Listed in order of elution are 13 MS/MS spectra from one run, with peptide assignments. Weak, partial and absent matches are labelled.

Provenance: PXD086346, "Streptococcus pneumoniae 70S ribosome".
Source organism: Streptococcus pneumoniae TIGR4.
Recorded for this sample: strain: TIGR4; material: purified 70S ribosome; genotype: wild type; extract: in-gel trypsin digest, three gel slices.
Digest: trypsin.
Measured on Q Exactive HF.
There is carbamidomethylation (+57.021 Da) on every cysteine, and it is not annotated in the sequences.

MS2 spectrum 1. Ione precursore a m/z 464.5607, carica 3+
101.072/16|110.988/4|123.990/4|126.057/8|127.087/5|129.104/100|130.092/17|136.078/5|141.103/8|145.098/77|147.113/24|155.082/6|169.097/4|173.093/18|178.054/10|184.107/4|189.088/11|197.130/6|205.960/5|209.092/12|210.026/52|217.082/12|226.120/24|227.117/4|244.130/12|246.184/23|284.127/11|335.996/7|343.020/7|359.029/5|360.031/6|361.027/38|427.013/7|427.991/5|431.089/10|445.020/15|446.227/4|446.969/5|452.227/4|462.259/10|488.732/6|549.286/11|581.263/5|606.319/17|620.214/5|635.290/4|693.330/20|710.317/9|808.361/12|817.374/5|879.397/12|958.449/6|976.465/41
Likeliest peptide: TADKPADSGSSEVK
Probability correct: 0.99
Other possibilities: nothing close
Modified residues: none
Formula: C56H94N16O25
Monoisotopic mass: 1390.6576 Da
Matched intensity: 52%
Fragment matches: 129.104 = y1-H2O; 145.098 = a2; 147.113 = y1; 155.082 = b2-H2O; 173.093 = b2; 246.184 = y2; 284.127 = PAD internal; 462.259 = y4; 488.732 = y10++; 549.286 = y5; 606.319 = y6; 693.330 = y7; 808.361 = y8; 879.397 = y9; 958.449 = y10-H2O; 976.465 = y10

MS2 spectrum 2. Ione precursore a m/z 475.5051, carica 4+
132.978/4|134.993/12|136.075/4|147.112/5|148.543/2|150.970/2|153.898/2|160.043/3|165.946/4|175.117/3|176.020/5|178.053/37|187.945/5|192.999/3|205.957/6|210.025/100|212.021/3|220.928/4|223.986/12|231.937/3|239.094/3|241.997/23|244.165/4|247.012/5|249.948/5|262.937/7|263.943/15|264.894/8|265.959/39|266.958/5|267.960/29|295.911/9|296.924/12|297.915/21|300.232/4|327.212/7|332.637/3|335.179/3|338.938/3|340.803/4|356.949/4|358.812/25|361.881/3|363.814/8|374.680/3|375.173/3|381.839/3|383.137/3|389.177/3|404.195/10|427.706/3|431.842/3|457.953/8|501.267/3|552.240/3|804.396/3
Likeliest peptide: AEKPAPAPKPENPAEQPK
Probability correct: 0.60
Other possibilities: nothing close
Fragment matches: 147.112 = y1; 244.165 = y2; 335.179 = y6++; 501.267 = y4

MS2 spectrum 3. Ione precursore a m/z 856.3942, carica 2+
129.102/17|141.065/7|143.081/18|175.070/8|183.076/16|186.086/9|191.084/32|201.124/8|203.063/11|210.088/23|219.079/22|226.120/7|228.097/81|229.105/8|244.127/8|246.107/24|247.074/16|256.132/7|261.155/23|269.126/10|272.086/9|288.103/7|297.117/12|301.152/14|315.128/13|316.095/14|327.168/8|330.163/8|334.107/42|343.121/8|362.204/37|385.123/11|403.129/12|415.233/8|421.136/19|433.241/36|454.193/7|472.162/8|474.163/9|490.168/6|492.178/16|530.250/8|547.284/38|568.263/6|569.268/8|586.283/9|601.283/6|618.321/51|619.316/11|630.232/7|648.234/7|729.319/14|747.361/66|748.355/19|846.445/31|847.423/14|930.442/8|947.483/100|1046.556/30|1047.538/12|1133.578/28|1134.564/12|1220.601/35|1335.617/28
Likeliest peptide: ASSMDSSVTVEANATNK
Probability correct: 0.99
Other possibilities: nothing close
Modified residues: none
Formula: C67H114N20O30S
Monoisotopic mass: 1710.7730 Da
Matched intensity: 74%
Fragment matches: 129.102 = y1-H2O; 141.065 = b2-H2O; 175.070 = SS internal; 186.086 = AN internal; 191.084 = SM-CO internal; 201.124 = VT internal; 219.079 = SM internal; 228.097 = b3-H2O; 244.127 = y2-NH3; 246.107 = b3; 247.074 = MD internal; 261.155 = y2; 315.128 = EAN internal; 316.095 = SMD-H2O internal; 334.107 = SMD internal; 362.204 = y3; 415.233 = y4-H2O; 421.136 = SSMD internal; 433.241 = y4; 474.163 = b5-H2O; 492.178 = b5; 530.250 = y5-NH3; 547.284 = y5; 601.283 = y6-NH3; 618.321 = y6; 648.234 = b7-H2O; 747.361 = y7; 846.445 = y8; 930.442 = y9-NH3; 947.483 = y9; 1046.556 = y10; 1133.578 = y11; 1220.601 = y12; 1335.617 = y13

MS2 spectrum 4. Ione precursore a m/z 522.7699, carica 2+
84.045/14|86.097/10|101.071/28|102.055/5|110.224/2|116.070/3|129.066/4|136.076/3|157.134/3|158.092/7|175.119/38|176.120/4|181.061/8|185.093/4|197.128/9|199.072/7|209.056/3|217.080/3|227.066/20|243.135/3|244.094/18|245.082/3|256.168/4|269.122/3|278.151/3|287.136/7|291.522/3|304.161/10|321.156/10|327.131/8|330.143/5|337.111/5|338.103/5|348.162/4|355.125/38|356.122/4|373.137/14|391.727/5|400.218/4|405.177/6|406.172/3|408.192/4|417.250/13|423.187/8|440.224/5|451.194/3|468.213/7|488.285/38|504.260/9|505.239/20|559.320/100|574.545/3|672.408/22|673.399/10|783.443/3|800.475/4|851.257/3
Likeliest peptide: EDQIAALER
Probability correct: 0.99
Other possibilities: nothing close
Modified residues: none
Formula: C43H73N13O17
Monoisotopic mass: 1043.5247 Da
Matched intensity: 71%
Fragment matches: 84.045 = imm. E-H2O; 86.097 = imm. L/I; 101.071 = imm. Q; 102.055 = a1; 158.092 = y1-NH3; 175.119 = y1; 176.120 = y1 iso1; 217.080 = a2; 227.066 = b2-H2O; 243.135 = LE internal; 244.094 = DQ internal; 245.082 = b2; 256.168 = IAA internal; 287.136 = y2-NH3; 304.161 = y2; 355.125 = b3-H2O; 373.137 = b3; 391.727 = y7-H2O++; 400.218 = y3-NH3; 417.250 = y3; 468.213 = b4-H2O; 488.285 = y4; 559.320 = y5; 672.408 = y6; 783.443 = y7-NH3; 800.475 = y7

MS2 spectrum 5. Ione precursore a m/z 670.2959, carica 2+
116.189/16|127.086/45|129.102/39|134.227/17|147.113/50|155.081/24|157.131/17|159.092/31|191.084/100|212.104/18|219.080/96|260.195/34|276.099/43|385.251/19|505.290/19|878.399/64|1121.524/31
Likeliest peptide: M(ox)AGWGDDTTEIK
Probability correct: 0.90
Other possibilities: nothing close
Modified residues: oxidation on M1
Formula: C56H86N14O22S
Monoisotopic mass: 1338.5762 Da
Matched intensity: 80%
Fragment matches: 129.102 = y1-H2O; 147.113 = y1; 155.081 = b2-CH4SO; 159.092 = imm. W; 191.084 = a2; 212.104 = b3-CH4SO; 219.080 = b2; 260.195 = y2; 276.099 = b3; 878.399 = y8; 1121.524 = y10

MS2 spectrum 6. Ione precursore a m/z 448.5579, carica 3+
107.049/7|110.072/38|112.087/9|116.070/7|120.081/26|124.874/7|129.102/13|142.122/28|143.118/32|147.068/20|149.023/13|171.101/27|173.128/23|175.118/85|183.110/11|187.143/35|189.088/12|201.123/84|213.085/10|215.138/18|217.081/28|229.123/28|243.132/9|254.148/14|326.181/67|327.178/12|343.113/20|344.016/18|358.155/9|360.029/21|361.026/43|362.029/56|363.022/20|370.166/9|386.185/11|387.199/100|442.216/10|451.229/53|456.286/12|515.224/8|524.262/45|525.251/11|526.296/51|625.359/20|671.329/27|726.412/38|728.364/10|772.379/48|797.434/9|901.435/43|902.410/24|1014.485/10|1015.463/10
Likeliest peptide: ITDIETFHPDR
Probability correct: 0.99
Other possibilities: nothing close
Modified residues: none
Formula: C59H90N16O20
Monoisotopic mass: 1342.6517 Da
Matched intensity: 34%
Fragment matches: 110.072 = imm. H; 112.087 = imm. R-NH3; 120.081 = imm. F; 175.118 = y1; 187.143 = a2; 215.138 = b2; 370.166 = y3-NH3; 386.185 = TFH internal; 387.199 = y3; 515.224 = ETFH internal; 524.262 = y4; 671.329 = y5; 772.379 = y6; 1014.485 = y8

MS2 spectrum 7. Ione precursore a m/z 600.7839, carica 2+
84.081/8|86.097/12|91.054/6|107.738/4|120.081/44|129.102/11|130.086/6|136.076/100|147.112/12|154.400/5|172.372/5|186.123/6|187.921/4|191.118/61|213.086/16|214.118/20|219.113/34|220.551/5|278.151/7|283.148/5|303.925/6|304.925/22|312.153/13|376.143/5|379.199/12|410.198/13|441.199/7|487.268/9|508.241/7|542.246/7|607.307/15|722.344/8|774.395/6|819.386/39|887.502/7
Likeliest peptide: AFYPDVETMK
Probability correct: 0.99
Other possibilities: nothing close
Modified residues: none
Formula: C55H81N11O17S
Monoisotopic mass: 1199.5533 Da
Matched intensity: 75%
Fragment matches: 84.081 = imm. K-NH3; 120.081 = imm. F; 129.102 = y1-H2O; 130.086 = y1-NH3; 136.076 = imm. Y; 147.112 = y1; 191.118 = a2; 213.086 = PD internal; 219.113 = b2; 278.151 = y2; 312.153 = PDV internal; 379.199 = y3; 410.198 = y7++; 441.199 = PDVE internal; 508.241 = y4; 542.246 = PDVET internal; 607.307 = y5; 819.386 = y7

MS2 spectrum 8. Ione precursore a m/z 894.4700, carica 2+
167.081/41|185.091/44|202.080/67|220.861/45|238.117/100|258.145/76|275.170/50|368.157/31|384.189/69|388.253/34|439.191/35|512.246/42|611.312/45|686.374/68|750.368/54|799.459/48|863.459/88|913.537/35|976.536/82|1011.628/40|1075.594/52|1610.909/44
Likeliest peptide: SNPSAQQVLLNM(ox)TIQK
Probability correct: 0.90
Other possibilities: nothing close
Modified residues: oxidation on M12
Formula: C75H130N22O26S
Monoisotopic mass: 1786.9247 Da
Matched intensity: 72%
Fragment matches: 167.081 = PS-H2O internal; 185.091 = PS internal; 202.080 = b2; 258.145 = y2-NH3; 275.170 = y2; 368.157 = b4-H2O; 388.253 = y3; 439.191 = b5-H2O; 512.246 = PSAQQ internal; 611.312 = PSAQQV internal; 686.374 = y6-CH4SO; 750.368 = y6; 799.459 = y7-CH4SO; 863.459 = y7; 976.536 = y8; 1075.594 = y9

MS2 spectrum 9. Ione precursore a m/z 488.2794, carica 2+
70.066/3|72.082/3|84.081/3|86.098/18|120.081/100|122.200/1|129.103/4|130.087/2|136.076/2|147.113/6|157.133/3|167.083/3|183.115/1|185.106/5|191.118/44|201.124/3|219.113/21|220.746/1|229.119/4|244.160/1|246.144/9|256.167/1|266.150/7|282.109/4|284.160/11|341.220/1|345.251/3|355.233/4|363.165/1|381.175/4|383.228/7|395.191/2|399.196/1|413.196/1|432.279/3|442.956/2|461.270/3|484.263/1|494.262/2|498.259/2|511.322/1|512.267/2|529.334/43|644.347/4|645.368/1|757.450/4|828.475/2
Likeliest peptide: FALDPSVVK
Probability correct: 0.99
Other possibilities: nothing close
Modified residues: none
Formula: C46H74N10O13
Monoisotopic mass: 974.5437 Da
Matched intensity: 82%
Fragment matches: 70.066 = imm. P; 72.082 = imm. V; 84.081 = imm. K-NH3; 86.098 = imm. L/I; 120.081 = imm. F; 129.103 = y1-H2O; 130.087 = y1-NH3; 147.113 = y1; 191.118 = a2; 201.124 = LD-CO internal; 219.113 = b2; 229.119 = LD internal; 256.167 = y5-H2O++; 266.150 = PSV-H2O internal; 284.160 = PSV internal; 345.251 = y3; 383.228 = PSVV internal; 432.279 = y4; 511.322 = y5-H2O; 529.334 = y5; 757.450 = y7; 828.475 = y8

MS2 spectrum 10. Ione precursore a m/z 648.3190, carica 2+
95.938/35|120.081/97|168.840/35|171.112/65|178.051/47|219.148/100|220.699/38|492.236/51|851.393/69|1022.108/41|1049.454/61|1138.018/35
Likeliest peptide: FVPTLMDDTTR
Probability correct: 0.60
Other possibilities: nothing close
Fragment matches: 120.081 = imm. F; 219.148 = a2; 492.236 = y4; 851.393 = y7

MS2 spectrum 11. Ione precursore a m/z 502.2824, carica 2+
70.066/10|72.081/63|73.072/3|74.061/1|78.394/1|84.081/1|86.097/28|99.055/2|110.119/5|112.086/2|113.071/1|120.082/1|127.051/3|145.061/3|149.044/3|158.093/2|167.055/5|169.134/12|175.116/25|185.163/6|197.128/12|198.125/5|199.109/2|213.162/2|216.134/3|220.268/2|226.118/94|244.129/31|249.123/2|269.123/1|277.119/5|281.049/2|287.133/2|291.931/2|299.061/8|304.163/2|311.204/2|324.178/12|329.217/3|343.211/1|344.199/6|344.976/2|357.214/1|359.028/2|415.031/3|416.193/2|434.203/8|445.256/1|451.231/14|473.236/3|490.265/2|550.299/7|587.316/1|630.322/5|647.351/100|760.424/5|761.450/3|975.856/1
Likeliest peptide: GSVIPVFER
Probability correct: 0.99
Other possibilities: nothing close
Modified residues: none
Formula: C46H74N12O13
Monoisotopic mass: 1002.5498 Da
Matched intensity: 88%
Fragment matches: 70.066 = imm. P; 72.081 = imm. V; 86.097 = imm. L/I; 112.086 = imm. R-NH3; 120.082 = imm. F; 127.051 = b2-H2O; 145.061 = b2; 158.093 = y1-NH3; 169.134 = PV-CO internal; 175.116 = y1; 185.163 = VI-CO internal; 197.128 = PV internal; 213.162 = VI internal; 216.134 = a3; 226.118 = b3-H2O; 244.129 = b3; 249.123 = FE-CO internal; 277.119 = FE internal; 287.133 = y2-NH3; 304.163 = y2; 324.178 = y5++; 329.217 = a4; 344.199 = PVF internal; 357.214 = b4; 434.203 = y3-NH3; 451.231 = y3; 473.236 = PVFE internal; 550.299 = y4; 630.322 = y5-NH3; 647.351 = y5; 760.424 = y6

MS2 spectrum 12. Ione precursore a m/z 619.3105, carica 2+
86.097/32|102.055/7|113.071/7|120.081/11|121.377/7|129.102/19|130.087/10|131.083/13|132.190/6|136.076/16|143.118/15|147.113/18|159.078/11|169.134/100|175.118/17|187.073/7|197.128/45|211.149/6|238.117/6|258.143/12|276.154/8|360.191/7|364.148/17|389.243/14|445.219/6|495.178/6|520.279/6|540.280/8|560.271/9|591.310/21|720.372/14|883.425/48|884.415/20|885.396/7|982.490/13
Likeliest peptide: GTPVYEAMLEK
Probability correct: 0.99
Other possibilities: nothing close
Modified residues: none
Formula: C55H88N12O18S
Monoisotopic mass: 1236.6060 Da
Matched intensity: 77%
Fragment matches: 86.097 = imm. L/I; 102.055 = imm. E; 129.102 = y1-H2O; 130.087 = y1-NH3; 131.083 = a2; 136.076 = imm. Y; 147.113 = y1; 159.078 = b2; 169.134 = PV-CO internal; 197.128 = PV internal; 238.117 = b3-H2O; 258.143 = y2-H2O; 276.154 = y2; 360.191 = PVY internal; 389.243 = y3; 520.279 = y4; 540.280 = y9++; 560.271 = PVYEA internal; 591.310 = y5; 720.372 = y6; 883.425 = y7; 982.490 = y8

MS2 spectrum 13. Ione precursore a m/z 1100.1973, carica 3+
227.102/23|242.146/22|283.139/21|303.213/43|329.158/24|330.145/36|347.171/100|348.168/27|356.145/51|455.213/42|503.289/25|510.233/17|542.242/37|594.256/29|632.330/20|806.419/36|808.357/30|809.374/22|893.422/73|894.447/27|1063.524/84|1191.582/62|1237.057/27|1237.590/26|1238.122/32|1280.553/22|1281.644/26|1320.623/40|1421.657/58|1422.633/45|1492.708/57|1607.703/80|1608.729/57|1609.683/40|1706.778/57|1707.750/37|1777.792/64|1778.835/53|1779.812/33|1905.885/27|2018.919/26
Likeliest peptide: QAFYTQSPEEVLQAVDATEQGLSSSEAEKR
Probability correct: 0.90
Other possibilities: nothing close
Modified residues: none
Formula: C140H220N38O54
Monoisotopic mass: 3297.5637 Da
Matched intensity: 48%
Fragment matches: 227.102 = PE internal; 242.146 = LQ internal; 303.213 = y2; 329.158 = b3-H2O; 330.145 = b3-NH3; 347.171 = b3; 503.289 = y4; 510.233 = b4; 594.256 = b5-NH3; 632.330 = y5; 808.357 = b7-H2O; 893.422 = y8; 1063.524 = y10; 1191.582 = y11; 1280.553 = b11; 1320.623 = y12; 1421.657 = y13; 1492.708 = y14; 1905.885 = y18